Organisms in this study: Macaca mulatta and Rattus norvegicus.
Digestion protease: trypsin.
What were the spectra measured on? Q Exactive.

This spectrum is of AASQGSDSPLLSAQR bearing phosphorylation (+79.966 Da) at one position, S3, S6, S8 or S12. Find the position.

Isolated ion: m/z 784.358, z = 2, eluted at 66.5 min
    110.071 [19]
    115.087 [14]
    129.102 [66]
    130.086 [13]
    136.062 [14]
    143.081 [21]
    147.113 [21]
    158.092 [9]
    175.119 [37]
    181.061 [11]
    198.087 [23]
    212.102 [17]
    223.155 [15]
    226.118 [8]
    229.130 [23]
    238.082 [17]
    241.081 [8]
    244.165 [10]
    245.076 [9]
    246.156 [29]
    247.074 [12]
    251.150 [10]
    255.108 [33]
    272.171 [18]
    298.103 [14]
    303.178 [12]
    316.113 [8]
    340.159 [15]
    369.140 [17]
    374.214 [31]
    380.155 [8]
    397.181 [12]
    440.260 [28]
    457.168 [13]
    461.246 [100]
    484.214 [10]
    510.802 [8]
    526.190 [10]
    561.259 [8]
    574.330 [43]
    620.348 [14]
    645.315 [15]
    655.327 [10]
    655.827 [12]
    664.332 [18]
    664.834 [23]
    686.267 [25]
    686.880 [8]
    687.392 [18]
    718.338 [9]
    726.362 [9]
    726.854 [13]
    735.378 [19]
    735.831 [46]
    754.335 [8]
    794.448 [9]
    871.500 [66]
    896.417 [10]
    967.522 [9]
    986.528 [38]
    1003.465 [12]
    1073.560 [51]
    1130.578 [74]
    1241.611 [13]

The modified residue is S3: AAS[Phospho]QGSDSPLLSAQR. There is a fit between y10 at 1073.560 and y11 at 1130.578 and S3, and none between y10 at 1073.560 and y11 at 1130.578 and S6. A modification at S3 accounts for y8 at 871.500, y10 at 1073.560 and y11 at 1130.578, whereas one at S8 does not. Ion evidence (y4 at 461.246, y8 at 871.500 and y11 at 1130.578) fits S3, not S12.

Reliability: 99%
Assigned peaks: a2 (115.087) | b2 (143.081) | y1-NH3 (158.092) | y1 (175.119) | b3-H3PO4 (212.102) | y2 (303.178) | b4-H3PO4 (340.159) | y3 (374.214) | b5-H3PO4 (397.181) | y4 (461.246) | b6-H3PO4 (484.214) | y5 (574.330) | y13-H3PO4++ (664.332) | y13-H3PO4++ M+1 (664.834) | b8-H3PO4 (686.267) | y8 (871.500) | b10-H3PO4 (896.417) | y9 (986.528) | y10 (1073.560) | y11 (1130.578) | y12-NH3 (1241.611)